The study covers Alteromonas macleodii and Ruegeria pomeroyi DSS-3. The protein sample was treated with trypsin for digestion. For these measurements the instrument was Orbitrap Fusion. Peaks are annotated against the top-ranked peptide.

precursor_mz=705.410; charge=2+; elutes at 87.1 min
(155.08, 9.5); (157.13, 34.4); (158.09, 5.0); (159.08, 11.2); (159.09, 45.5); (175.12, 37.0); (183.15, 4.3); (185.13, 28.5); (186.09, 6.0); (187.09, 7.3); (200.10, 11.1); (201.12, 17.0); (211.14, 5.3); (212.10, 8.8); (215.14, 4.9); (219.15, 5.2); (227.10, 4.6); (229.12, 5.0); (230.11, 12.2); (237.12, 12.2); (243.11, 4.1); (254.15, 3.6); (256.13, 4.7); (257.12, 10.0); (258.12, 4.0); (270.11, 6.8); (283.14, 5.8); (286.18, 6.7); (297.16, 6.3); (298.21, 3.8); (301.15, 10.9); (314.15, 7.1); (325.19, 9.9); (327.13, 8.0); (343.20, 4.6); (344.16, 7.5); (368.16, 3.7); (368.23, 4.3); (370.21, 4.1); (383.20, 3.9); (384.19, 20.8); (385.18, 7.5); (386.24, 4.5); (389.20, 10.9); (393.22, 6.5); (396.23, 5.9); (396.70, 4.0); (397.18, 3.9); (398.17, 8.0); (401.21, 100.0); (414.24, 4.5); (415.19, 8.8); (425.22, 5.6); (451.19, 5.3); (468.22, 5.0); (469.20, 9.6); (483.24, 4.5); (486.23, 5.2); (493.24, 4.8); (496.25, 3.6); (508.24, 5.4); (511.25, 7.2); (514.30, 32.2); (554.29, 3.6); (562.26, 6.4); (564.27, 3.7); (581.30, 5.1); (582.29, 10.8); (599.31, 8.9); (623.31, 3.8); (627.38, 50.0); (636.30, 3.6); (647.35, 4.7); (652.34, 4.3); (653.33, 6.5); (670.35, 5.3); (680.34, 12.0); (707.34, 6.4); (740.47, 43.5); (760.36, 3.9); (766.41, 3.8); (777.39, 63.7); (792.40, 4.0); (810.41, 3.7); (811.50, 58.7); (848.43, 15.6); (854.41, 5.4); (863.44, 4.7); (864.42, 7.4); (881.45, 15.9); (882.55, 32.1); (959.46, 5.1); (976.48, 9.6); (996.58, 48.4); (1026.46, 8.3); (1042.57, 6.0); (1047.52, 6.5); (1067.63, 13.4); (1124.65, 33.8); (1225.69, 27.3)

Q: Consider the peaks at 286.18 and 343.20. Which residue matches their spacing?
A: The gap comes to 57.02. The residue that fits is glycine (G), residue mass 57.02.

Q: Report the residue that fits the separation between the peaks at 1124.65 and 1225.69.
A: The distance between the peaks is 101.04, which fits the residue mass of threonine (T), 101.05.

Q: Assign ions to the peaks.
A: 175.12 [y1+ +R]; 401.21 [y3+ +PE]; 514.30 [y4+ +I]; 627.38 [y5+ +L]; 740.47 [y6+ +I]; 811.50 [y7+ +A]; 996.58 [y9+ +NA]; 1067.63 [y10+ +A]; 1124.65 [y11+ +G]; 1225.69 [y12+ +T]; 185.13 [b2+ +AL]; 286.18 [b3+ +T]; 343.20 [b4+ +G]; 414.24 [b5+ +A]; 599.31 [b7+ +NA]; 670.35 [b8+ +A]; 158.09 [y1-NH3+]; 383.20 [y3-H2O+]; 384.19 [y3-NH3+]; 325.19 [b4-H2O+]; 396.23 [b5-H2O+]; 511.25 [b6-NH3+]; 581.30 [b7-H2O+]; 582.29 [b7-NH3+]; 652.34 [b8-H2O+]; 653.33 [b8-NH3+]; 766.41 [b9-NH3+]; 157.13 [a2+]; 386.24 [a5+]; 159.08 [internal TG]; 186.09 [internal AN]; 212.10 [internal TGA-H2O]; 215.14 [internal LT]; 227.10 [internal PE]; 230.11 [internal TGA]; 243.11 [internal GAN]; 257.12 [internal ANA]; 298.21 [internal AIL]; 314.15 [internal GANA]; 344.16 [internal TGAN]; 370.21 [internal NAAI]

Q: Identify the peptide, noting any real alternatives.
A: ALTGANAAILIPER (99%)
Another precursor seems to contribute: LPAQQANSAWAQAPGTEAFR, 3+, precursor 705.35. Ions: 211.14 [b2+]; 393.22 [y3+]; 623.31 [y5+]; 680.34 [y6+]; 777.39 [y7+]; 810.41 [b8+]; 848.43 [y8+]; 881.45 [b9+]; 976.48 [y9+]; 1047.52 [y10+]